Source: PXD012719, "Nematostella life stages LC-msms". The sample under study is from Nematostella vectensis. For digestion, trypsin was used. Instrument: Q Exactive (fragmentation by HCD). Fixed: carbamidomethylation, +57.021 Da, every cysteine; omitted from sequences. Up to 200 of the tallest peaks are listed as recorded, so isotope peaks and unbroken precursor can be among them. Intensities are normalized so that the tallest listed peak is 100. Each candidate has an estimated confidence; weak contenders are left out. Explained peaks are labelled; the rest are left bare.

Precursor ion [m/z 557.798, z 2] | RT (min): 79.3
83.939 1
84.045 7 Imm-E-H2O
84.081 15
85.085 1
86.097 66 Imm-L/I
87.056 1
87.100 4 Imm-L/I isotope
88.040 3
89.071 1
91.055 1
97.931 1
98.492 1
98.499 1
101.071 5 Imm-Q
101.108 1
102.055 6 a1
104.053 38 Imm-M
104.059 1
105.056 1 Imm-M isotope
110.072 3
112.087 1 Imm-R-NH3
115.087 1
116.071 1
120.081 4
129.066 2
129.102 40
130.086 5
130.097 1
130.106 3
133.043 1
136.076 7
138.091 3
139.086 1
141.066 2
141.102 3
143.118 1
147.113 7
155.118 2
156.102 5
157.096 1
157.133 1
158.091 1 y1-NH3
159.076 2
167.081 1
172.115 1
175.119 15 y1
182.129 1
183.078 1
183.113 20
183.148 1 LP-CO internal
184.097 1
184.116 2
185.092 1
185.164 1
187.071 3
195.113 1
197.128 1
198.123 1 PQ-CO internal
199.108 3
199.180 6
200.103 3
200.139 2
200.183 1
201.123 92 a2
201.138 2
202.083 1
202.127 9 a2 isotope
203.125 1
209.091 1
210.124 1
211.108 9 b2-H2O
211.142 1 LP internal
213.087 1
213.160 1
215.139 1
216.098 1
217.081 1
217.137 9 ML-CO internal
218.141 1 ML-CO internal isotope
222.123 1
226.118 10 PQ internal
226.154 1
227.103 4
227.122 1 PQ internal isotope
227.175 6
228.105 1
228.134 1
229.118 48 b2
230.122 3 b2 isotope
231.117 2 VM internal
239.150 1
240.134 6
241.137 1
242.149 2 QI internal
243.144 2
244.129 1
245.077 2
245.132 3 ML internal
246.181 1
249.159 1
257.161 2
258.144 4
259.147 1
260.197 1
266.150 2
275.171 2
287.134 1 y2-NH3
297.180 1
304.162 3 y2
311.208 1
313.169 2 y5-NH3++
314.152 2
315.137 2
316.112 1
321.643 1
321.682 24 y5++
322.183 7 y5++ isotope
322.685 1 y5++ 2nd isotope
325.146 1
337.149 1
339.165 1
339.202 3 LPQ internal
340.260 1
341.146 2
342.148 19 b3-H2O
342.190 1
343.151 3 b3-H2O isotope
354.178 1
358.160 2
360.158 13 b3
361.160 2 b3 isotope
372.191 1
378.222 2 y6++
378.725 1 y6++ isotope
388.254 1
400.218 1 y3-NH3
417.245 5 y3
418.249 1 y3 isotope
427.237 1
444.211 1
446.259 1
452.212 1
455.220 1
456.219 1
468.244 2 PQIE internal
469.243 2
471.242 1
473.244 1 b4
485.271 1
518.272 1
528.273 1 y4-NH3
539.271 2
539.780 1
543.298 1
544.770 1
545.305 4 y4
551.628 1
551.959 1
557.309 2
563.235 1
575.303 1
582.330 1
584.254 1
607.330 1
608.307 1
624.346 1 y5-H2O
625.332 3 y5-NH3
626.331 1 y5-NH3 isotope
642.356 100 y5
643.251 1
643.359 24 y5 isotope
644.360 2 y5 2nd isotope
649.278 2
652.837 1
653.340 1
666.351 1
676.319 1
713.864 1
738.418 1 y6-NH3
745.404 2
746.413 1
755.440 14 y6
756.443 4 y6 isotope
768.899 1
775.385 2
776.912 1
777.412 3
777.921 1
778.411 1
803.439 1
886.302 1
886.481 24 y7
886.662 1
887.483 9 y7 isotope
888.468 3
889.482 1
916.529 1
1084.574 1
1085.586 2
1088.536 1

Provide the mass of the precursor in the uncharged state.
Computed: 1113.581 Da. Method: (m/z − 1.00728) × 2.

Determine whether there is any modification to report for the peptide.
None.

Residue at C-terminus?
Arginine, R.

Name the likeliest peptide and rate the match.
1) EVMLPQIER [99%]

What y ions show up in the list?
y1, y2, y3, y4, y5, y6 and y7.

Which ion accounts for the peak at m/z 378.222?
The signal at m/z 378.222 is annotated y6++: the last 6 residues (LPQIER), charge 2+.